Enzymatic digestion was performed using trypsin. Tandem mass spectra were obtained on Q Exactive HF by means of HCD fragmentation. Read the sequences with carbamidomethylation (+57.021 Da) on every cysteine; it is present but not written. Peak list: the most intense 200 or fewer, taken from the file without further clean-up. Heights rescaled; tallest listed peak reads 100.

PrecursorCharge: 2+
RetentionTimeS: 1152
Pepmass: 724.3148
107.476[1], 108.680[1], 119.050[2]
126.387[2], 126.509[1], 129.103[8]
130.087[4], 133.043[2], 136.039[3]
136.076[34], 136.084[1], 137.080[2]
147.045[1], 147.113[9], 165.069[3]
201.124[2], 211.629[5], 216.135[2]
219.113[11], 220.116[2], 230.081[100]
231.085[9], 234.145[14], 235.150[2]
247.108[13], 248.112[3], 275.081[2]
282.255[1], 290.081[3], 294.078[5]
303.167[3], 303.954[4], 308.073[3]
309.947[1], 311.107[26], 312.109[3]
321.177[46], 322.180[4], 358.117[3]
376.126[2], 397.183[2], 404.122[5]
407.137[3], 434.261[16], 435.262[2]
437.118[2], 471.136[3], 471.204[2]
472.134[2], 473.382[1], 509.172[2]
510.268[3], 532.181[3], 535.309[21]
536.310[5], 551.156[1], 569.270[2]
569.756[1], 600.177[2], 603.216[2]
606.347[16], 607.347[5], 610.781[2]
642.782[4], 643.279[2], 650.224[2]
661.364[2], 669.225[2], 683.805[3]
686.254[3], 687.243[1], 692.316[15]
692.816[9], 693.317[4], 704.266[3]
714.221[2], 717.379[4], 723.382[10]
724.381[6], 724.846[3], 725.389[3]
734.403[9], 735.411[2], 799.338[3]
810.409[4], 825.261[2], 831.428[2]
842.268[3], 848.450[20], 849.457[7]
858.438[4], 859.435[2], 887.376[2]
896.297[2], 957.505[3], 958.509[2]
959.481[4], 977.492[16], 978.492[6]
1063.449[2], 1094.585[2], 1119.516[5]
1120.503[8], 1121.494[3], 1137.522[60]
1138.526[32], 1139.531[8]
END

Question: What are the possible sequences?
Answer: YM[Oxidation]CENQATISSK (very strong, 99%)

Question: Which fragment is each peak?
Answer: 129.103 (y1-H2O) | 130.087 (y1-NH3) | 133.043 (immonium C(cam)) | 136.076 (immonium Y) | 137.080 (immonium Y M+1) | 147.113 (y1) | 201.124 (internal IS) | 216.135 (y2-H2O) | 234.145 (y2) | 235.150 (y2 M+1) | 247.108 (b2-CH4SO) | 248.112 (b2-CH4SO M+1) | 290.081 (internal CE) | 303.167 (y3-H2O) | 308.073 (internal M[Oxidation]C) | 311.107 (b2) | 312.109 (b2 M+1) | 321.177 (y3) | 322.180 (y3 M+1) | 404.122 (internal CEN) | 407.137 (b3-CH4SO) | 434.261 (y4) | 435.262 (y4 M+1) | 437.118 (internal M[Oxidation]CE) | 471.136 (b3) | 532.181 (internal CENQ) | 535.309 (y5) | 536.310 (y5 M+1) | 551.156 (internal M[Oxidation]CEN) | 569.270 (y10 2+) | 600.177 (b4) | 606.347 (y6) | 607.347 (y6 M+1) | 610.781 (y11-CH4SO 2+) | 642.782 (y11 2+) | 643.279 (y11 2+ M+1) | 650.224 (b5-CH4SO) | 692.316 (precursor-CH4SO 2+) | 692.816 (precursor-CH4SO 2+ M+1) | 693.317 (precursor-CH4SO 2+ M+2) | 714.221 (b5) | 717.379 (y7-NH3) | 734.403 (y7) | 735.411 (y7 M+1) | 825.261 (b6-NH3) | 831.428 (y8-NH3) | 848.450 (y8) | 849.457 (y8 M+1) | 896.297 (b7-NH3) | 959.481 (y9-H2O) | 977.492 (y9) | 978.492 (y9 M+1) | 1063.449 (b9-CH4SO) | 1119.516 (y10-H2O) | 1120.503 (y10-NH3) | 1137.522 (y10) | 1138.526 (y10 M+1) | 1139.531 (y10 M+2)